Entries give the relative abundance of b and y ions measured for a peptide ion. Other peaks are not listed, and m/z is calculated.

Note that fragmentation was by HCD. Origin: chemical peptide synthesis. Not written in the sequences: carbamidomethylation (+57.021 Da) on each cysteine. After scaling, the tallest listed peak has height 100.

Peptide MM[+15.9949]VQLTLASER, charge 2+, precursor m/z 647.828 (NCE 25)
175.119   5% "y1"
279.083   80% "b2"
304.162   4% "y2"
378.152   32% "b3"
391.194   14% "y3"
459.256   1% "y8^2+"
462.231   22% "y4"
506.210   19% "b4"
508.790   4% "y9^2+"
575.315   19% "y5"
582.308   14% "y10^2+"
619.294   16% "b5"
676.362   56% "y6"
720.342   4% "b6"
789.446   46% "y7"
833.426   3% "b7"
904.463   3% "b8"
917.505   63% "y8"
991.495   1% "b9"
1016.573   100% "y9"
1163.609   4% "y10"

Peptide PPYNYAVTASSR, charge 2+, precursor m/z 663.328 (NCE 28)
175.119   11% "y1"
195.113   6% "b2"
262.151   2% "y2"
349.183   5% "y3"
358.176   9% "b3"
420.220   9% "y4"
472.219   12% "b4"
521.268   31% "y5"
614.801   100% "y11^2+"
620.336   31% "y6"
635.282   11% "b5"
691.373   46% "y7"
706.320   7% "b6"
805.388   8% "b7"
854.437   34% "y8"
968.480   49% "y9"
977.473   2% "b9"
1131.543   37% "y10"
1151.537   2% "b11"
1228.596   40% "y11"

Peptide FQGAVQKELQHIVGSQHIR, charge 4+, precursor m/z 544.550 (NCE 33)
175.119   13% "y1"
213.135   4% "y3^2+"
233.130   1% "y6^3+"
276.134   43% "b2"
288.203   7% "y2"
320.680   1% "y5^2+"
333.156   10% "b3"
349.191   4% "y6^2+"
349.533   4% "y9^3+"
398.725   7% "y7^2+"
404.193   5% "b4"
422.891   4% "b11^3+"
425.262   14% "y3"
444.732   1% "b8^2+"
455.267   10% "y8^2+"
472.928   2% "y12^3+"
501.274   2% "b9^2+"
515.627   2% "y13^3+"
523.796   22% "y9^2+"
553.320   21% "y4"
558.313   4% "y14^3+"
565.304   2% "b10^2+"
587.826   3% "y10^2+"
591.336   13% "y15^3+"
615.015   6% "y16^3+"
631.320   3% "b6"
634.022   86% "y17^3+"
640.353   10% "y5"
644.368   10% "y11^2+"
676.708   13% "y18^3+"
697.374   65% "y6"
708.889   15% "y12^2+"
772.936   26% "y13^2+"
796.442   100% "y7"
836.966   12% "y14^2+"
886.500   3% "y15^2+"
888.457   2% "b8"
909.526   21% "y8"
1046.585   7% "y9"
1129.600   2% "b10"

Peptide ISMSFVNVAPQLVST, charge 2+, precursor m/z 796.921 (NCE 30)
104.052   15% "imm. M"
120.066   25% "y1"
201.123   33% "b2"
207.098   73% "y2"
306.166   7% "y3"
419.196   8% "b4"
419.250   6% "y4"
566.264   12% "b5"
644.361   100% "y6"
665.333   24% "b6"
715.398   61% "y7"
779.376   17% "b7"
878.444   53% "b8"
928.510   4% "y9"
949.481   67% "b9"
1046.534   4% "b10"
1174.593   46% "b11"
1287.677   20% "b12"